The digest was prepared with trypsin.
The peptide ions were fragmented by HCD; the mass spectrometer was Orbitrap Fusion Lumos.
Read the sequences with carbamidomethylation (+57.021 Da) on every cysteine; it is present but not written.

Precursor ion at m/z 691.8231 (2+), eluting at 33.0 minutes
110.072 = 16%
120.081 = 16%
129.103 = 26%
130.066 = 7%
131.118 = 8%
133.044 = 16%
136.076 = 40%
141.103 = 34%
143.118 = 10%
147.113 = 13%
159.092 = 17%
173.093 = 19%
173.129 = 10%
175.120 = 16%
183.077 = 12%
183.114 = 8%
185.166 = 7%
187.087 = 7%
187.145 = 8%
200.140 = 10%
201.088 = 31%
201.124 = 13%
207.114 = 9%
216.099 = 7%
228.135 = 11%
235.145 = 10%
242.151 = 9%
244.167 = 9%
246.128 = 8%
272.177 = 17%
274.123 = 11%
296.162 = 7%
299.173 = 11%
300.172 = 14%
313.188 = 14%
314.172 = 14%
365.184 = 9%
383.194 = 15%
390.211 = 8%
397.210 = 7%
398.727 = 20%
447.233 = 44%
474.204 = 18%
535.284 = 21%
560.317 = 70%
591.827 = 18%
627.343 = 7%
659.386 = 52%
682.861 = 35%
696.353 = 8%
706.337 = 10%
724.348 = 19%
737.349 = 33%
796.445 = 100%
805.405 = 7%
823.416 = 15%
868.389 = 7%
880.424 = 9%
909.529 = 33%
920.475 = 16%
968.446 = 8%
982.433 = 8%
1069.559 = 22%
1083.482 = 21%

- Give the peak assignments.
  y1 +K (147.113), y3 +SY (397.210), y6 +PQD (737.349), y7 +M (868.389), y8 +N (982.433), y9 +T (1083.482), b2 +IW (300.172), y1-H2O (129.103), a2 (272.177), immonium Y (136.076), immonium W (159.092)

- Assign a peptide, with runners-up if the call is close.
  * IWTNMPQDSYK	secure, 99%
Probably mixed in: EALCIHVLGGTGR, 2+, precursor 691.86. Ions: y1 (175.120), b2 (201.088), b3 (314.172), y4 (390.211), y5 (447.233), b4 (474.204), y6 (560.317), y7 (659.386), b6 (724.348), y8 (796.445), b7 (823.416), y9 (909.529), y10 (1069.559)